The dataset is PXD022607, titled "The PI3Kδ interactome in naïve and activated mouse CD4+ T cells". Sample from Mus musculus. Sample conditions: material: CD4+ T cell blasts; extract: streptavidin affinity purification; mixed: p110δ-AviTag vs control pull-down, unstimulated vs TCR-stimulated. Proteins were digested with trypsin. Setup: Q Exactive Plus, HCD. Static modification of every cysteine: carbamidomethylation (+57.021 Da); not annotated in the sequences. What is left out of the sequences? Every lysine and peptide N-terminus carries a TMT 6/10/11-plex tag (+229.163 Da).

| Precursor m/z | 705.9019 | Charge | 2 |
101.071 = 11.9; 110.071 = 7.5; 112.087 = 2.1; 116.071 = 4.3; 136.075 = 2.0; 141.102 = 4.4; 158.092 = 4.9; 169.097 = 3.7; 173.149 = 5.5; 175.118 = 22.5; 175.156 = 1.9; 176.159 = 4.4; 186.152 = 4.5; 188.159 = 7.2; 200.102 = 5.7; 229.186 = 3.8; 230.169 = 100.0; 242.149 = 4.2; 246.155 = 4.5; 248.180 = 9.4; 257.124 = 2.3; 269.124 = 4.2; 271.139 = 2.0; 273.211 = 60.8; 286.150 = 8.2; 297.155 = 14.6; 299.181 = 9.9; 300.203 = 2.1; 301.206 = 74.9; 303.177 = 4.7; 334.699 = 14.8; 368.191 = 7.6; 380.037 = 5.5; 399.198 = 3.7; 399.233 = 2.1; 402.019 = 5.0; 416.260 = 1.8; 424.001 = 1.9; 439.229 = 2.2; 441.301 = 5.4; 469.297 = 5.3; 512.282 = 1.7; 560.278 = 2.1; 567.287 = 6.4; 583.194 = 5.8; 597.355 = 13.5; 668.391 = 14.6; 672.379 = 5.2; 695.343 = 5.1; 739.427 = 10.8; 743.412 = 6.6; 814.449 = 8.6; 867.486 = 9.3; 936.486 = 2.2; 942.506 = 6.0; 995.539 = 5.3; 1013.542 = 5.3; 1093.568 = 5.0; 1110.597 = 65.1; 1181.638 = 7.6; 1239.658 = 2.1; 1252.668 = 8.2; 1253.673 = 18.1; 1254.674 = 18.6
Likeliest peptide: APAQAAQQLQR [very strong]
PTMs: only the fixed ones
Calculated mass: 1409.7942 Da
Precursor mass error: -3.5 ppm
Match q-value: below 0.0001
Order taken from the database: none
Matched peaks: 101.071: Q immonium; 112.087: R-NH3 immonium; 141.102: int. PA-CO; 158.092: y(1)-NH3; 169.097: int. PA; 175.118: y(1); 200.102: int. AQ; 230.169: intact tag; 242.149: int. QL; 257.124: int. QQ; 271.139: int. AQA; 273.211: a(1); 286.150: y(2)-NH3; 297.155: int. PAQ; 301.206: b(1); 303.177: y(2); 368.191: int. PAQA; 399.198: int. QAAQ; 399.233: y(3)-NH3; 416.260: y(3); 439.229: int. PAQAA; 441.301: a(3); 469.297: b(3); 567.287: int. PAQAAQ; 597.355: b(4); 668.391: b(5); 672.379: y(5); 739.427: b(6); 743.412: y(6); 814.449: y(7); 867.486: b(7); 942.506: y(8); 995.539: b(8); 1013.542: y(9); 1093.568: y(10)-NH3; 1110.597: y(10)